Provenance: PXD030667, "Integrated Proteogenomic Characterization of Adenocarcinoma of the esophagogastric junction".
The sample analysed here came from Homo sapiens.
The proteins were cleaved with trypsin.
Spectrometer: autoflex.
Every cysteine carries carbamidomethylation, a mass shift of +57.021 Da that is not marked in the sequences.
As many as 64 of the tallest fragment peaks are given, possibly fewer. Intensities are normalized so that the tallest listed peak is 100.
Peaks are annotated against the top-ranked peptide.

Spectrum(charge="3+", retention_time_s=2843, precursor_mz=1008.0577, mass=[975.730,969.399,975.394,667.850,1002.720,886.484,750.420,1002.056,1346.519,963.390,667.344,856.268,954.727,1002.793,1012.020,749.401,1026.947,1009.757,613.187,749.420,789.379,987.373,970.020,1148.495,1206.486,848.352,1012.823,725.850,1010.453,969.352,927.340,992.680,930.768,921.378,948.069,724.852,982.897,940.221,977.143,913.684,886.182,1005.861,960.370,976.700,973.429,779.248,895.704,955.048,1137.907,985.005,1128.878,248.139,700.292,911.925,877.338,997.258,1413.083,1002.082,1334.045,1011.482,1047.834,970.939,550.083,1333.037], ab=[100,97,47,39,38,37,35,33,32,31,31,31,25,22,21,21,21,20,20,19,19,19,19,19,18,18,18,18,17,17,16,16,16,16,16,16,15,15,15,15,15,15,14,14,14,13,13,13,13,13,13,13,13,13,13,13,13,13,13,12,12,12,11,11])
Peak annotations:
| m/z | ion |
|---|---|
| 749.420 | y7 |
| 886.484 | y8 |
| 667.344 | y12(2+) |
| 724.852 | y13(2+) |
| 789.379 | y14(2+) |
| 1148.495 | y20(2+) |
| 613.187 | b6 |
| 856.268 | b8 |
| 1128.878 | b20-NH3(2+) |
| 975.394 | precursor-H3PO4(3+) |
| 1002.056 | precursor-H2O(3+) |
| 667.850 | y12(2+)+i |
| 975.730 | precursor-H3PO4(3+)+i |
What it could be:
#1 S[Phospho]GVSSDNEDDDDEEDGNYLHPSLFASK (35%)
#2 SGVSS[Phospho]DNEDDDDEEDGNYLHPSLFASK (30%)
#3 SGVS[Phospho]SDNEDDDDEEDGNYLHPSLFASK (25%)
These differ only in where the modification sits.
Organism: Homo sapiens